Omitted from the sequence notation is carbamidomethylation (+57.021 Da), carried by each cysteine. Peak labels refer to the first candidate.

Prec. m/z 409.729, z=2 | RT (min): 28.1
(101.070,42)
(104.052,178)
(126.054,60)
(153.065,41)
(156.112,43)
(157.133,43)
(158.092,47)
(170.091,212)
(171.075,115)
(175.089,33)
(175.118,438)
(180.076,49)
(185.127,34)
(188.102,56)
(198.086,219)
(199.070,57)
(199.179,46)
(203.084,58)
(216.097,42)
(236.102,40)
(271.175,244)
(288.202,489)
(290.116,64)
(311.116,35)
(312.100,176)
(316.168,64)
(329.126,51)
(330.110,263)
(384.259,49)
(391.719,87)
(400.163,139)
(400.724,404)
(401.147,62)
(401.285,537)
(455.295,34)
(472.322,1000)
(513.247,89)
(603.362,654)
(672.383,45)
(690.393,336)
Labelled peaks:
175.118 y1
288.202 y2
401.285 y3
472.322 y4
603.362 y5
690.393 y6
216.097 b3
158.092 y1-NH3
271.175 y2-NH3
384.259 y3-NH3
455.295 y4-NH3
672.383 y6-H2O
198.086 b3-H2O
329.126 b4-H2O
400.163 b5-H2O
513.247 b6-H2O
101.070 a2
188.102 a3
400.724 precursor-H2O 2+
157.133 internal-AL-CO
175.089 internal-MA-CO
185.127 internal-AL
203.084 internal-MA
290.116 internal-ASM
316.168 internal-MAL
104.052 Imm-M
Proposed peptide: GASMALLR
Probability: 0.60
Next best: GASAMLLR [0.15]
Measured neutral mass: 817.443 Da

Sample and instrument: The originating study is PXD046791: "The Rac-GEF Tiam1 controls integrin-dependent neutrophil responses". The sample comes from Mus musculus. The sample: material: neutrophils; treatment: fMLP; bait GST-Rac1-G15A; extract: GST-Rac1-G15A pull-down, high-pH reversed-phase fractions. The enzyme used for digestion was trypsin. Fragmentation: HCD; instrument: Orbitrap Fusion Lumos.